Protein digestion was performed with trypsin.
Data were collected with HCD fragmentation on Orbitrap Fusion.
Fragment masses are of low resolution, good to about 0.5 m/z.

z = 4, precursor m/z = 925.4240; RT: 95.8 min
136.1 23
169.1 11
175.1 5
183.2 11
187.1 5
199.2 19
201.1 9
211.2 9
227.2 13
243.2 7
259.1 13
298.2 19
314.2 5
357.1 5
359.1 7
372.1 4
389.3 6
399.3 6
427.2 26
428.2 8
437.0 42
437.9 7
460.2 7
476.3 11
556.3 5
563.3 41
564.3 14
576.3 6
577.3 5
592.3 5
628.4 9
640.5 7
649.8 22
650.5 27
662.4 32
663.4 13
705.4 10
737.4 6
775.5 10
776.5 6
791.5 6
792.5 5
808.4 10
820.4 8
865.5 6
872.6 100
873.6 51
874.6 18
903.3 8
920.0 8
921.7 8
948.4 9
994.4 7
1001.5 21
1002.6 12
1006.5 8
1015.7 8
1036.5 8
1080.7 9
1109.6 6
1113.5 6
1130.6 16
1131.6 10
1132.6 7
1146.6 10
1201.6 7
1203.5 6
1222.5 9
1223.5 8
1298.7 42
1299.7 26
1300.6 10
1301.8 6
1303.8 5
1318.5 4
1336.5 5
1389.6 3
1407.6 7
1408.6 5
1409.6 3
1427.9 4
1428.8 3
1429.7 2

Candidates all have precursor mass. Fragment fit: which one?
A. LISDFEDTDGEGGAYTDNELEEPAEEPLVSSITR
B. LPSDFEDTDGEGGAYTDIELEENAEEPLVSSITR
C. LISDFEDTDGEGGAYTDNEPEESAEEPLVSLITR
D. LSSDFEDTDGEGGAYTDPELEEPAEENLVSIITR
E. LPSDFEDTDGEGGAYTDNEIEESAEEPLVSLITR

LISDFEDTDGEGGAYTDNELEEPAEEPLVSSITR, choice A. Per candidate, the matched b and y ions number 27 for A, 13 for B, 15 for C, 5 for D and 4 for E.

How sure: very high, 99%
Matched peaks: 136.1 -> imm(Y), 175.1 -> y1, 199.2 -> a2, 227.2 -> b2, 259.1 -> y2-NH3, 314.2 -> b3, 389.3 -> y3, 437.0 -> y8 2+, 476.3 -> y4, 563.3 -> y5, 564.3 -> y5 M+1, 576.3 -> b5, 649.8 -> y12 2+, 662.4 -> y6, 663.4 -> y6 M+1, 705.4 -> b6, 775.5 -> y7, 776.5 -> y7 M+1, 820.4 -> b7, 872.6 -> y8, 873.6 -> y8 M+1, 1001.5 -> y9, 1002.6 -> y9 M+1, 1006.5 -> b19-H2O 2+, 1015.7 -> b19 2+, 1036.5 -> b9, 1113.5 -> y10-NH3, 1130.6 -> y10, 1131.6 -> y10 M+1, 1146.6 -> y20 2+, 1222.5 -> b11, 1223.5 -> b11 M+1, 1298.7 -> y12, 1299.7 -> y12 M+1, 1303.8 -> y24 2+, 1318.5 -> b13-H2O, 1336.5 -> b13, 1407.6 -> b14, 1408.6 -> b14 M+1, 1427.9 -> y13, 1428.8 -> y13 M+1